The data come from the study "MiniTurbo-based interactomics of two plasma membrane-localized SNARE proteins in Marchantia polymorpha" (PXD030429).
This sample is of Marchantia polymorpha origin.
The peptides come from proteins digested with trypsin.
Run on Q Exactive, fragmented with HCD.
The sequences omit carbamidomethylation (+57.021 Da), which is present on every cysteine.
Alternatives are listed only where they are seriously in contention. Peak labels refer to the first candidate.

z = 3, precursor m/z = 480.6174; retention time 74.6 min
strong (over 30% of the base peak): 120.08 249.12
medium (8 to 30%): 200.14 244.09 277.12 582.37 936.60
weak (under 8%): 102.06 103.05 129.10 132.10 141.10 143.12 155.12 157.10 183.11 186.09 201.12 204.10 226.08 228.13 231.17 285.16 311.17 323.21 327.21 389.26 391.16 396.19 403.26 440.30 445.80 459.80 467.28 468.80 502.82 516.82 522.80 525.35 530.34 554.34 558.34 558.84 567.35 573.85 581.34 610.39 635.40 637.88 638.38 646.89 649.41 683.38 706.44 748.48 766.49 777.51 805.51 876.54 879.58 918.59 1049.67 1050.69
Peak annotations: y_1 +L at 132.10, y_2 +V at 231.17, y_6 at 610.39, y_7 +R at 766.49, y_8 +I at 879.58, y_8++ at 440.30, y_9 +G at 936.60, y_9++ at 468.80, y_10++ +I at 525.35, y_11++ +N at 582.37, y_12++ +E at 646.89, b_2 +FE at 277.12, b_3 +N at 391.16, y_11-NH3++ at 573.85, y_12-H2O++ at 637.88, a_2 at 249.12, internal-GV-CO at 129.10, internal-GV at 157.10, internal-NI-CO at 200.14, internal-EN-H2O at 226.08, internal-NI at 228.13, internal-EN at 244.09, internal-NIG at 285.16, internal-PPK at 323.21, internal-GIR at 327.21, imm E at 102.06, imm F at 120.08, y_12-H2O++ isotope at 638.38
Possible sequences:
1) FENIGIRPPKGVL - confident
Modifications: none; Intensity explained: 80%; Bonds covered: 9 of 12; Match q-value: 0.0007; Taxon: Marchantia polymorpha; Measured neutral mass: 1438.830 Da